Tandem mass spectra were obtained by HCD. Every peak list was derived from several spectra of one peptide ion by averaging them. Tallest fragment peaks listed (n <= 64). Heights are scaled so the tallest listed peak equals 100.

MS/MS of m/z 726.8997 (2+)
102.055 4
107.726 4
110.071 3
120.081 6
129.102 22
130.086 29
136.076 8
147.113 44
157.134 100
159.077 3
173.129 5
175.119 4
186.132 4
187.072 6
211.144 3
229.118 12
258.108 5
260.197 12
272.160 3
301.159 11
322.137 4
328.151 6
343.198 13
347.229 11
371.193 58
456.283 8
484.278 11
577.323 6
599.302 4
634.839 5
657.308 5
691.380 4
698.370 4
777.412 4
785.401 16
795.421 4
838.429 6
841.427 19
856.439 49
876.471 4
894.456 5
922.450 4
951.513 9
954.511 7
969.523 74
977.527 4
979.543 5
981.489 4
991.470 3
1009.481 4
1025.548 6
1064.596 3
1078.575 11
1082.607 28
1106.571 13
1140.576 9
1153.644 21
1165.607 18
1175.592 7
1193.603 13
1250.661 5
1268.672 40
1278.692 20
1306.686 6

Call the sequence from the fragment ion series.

Precursor m/z 726.8997 at 2+ works out to 1451.785 Da neutral mass.

Reading the y ions from the C-terminus, with water plus a proton (19.018) as the start:
y1 147.113: +128.095 = K
y2 260.197: +113.084 = L/I
y3 347.229: +87.032 = S
y5 599.302: +252.073 = a gap consistent with D + H
y6 698.370: +99.068 = V
y7 785.401: +87.031 = S
y8 856.439: +71.038 = A
y9 969.523: +113.084 = L/I
y10 1082.607: +113.084 = L/I
y11 1153.644: +71.037 = A
y12 1268.672: +115.028 = D
Delta mass, final y ion to intact peptide (MH+): 184.12 = a gap consistent with A + L/I

b series, read from the N-terminus, starting from a proton (1.007):
b(n) 371.193: +370.186 = a gap (residues unknown)
b(n) 484.278: +113.085 = L/I
b(n) 1106.571: +622.293 = a gap (residues unknown)
b(n) 1193.603: +87.032 = S
b(n) 1306.686: +113.083 = L/I
From the end of the b ladder to the whole peptide (MH+, less water): 128.10 = K

Reading, N- to C-terminus: [gap 184.12]DALLASV[gap 252.073]SLK (unresolved stretches are given as masses). L = Leu or Ile.

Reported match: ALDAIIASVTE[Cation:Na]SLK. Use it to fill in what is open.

- AL: calculated 184.121, observed 184.12
- TE[Cation:Na]: calculated 252.072, observed 252.073
The peptide's calculated mass is 1451.785 Da.

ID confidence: 0.99
Peak labels: 147.11 (y1); 260.20 (y2); 347.23 (y3); 599.30 (y5); 698.37 (y6); 785.40 (y7); 856.44 (y8); 969.52 (y9); 1082.61 (y10); 1153.64 (y11); 577.32 (y11^2); 1268.67 (y12); 634.84 (y12^2); 691.38 (y13^2); 371.19 (b4); 484.28 (b5); 1106.57 (b11); 1193.60 (b12); 1306.69 (b13); 129.10 (y1-18); 130.09 (y1-17); 838.43 (y8-18); 951.51 (y9-18); 1064.60 (y10-18); 1250.66 (y12-18); 1175.59 (b12-18); 157.13 (a2); 272.16 (a3); 343.20 (a4); 456.28 (a5); 1078.58 (a11); 1165.61 (a12); 1278.69 (a13); 159.08 (AS internal); 187.07 (DA internal); 229.12 (LD internal)